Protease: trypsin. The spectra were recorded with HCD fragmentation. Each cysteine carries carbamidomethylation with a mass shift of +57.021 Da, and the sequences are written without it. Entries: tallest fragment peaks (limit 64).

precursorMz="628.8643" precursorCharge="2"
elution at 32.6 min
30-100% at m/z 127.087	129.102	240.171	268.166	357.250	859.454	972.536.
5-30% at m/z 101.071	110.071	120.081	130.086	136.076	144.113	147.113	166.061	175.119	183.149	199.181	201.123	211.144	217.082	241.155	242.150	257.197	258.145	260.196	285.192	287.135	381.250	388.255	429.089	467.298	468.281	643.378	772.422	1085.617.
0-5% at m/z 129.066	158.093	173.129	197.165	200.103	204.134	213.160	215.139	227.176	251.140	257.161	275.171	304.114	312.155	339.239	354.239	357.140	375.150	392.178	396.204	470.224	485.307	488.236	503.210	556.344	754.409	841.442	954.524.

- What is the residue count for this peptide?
  The peptide has 11 residues.

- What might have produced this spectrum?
  (carb)-KLLSESAQPLK
ID confidence: firm

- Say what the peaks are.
  * 357.250 = y3
* 859.454 = y8
* 129.102 = y1-H2O
* 972.536 = y9
* 268.166 = b2-NH3
* 147.113 = y1
* 257.197 = a2
* 144.113 = a1
* 130.086 = y1-NH3
* 643.378 = y6
* 381.250 = b3-NH3
* 468.281 = b4-NH3
* 772.422 = b7
* 285.192 = b2
* 211.144 = int PL
* 183.149 = int PL-CO
* 260.196 = y2
* 201.123 = int LS
* 467.298 = b4-H2O
* 287.135 = int SAQ
* 101.071 = imm Q
* 217.082 = int SE
* 1085.617 = y10
* 199.181 = int LL-CO
* 375.150 = int SESA
* 200.103 = int AQ
* 173.129 = int LS-CO
* 304.114 = int SES
* 556.344 = y5
* 485.307 = b4
* 754.409 = b7-H2O
* 339.239 = y3-H2O
* 841.442 = y8-H2O
* 954.524 = y9-H2O
* 227.176 = int LL

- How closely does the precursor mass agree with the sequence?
  The mass error is +0.4 ppm, as the calculated m/z is 628.8641.

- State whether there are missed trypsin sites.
  1 missed: after K1.

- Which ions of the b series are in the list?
  b2, b4 and b7.

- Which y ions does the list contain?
  y1, y2, y3, y5, y6, y8, y9 and y10.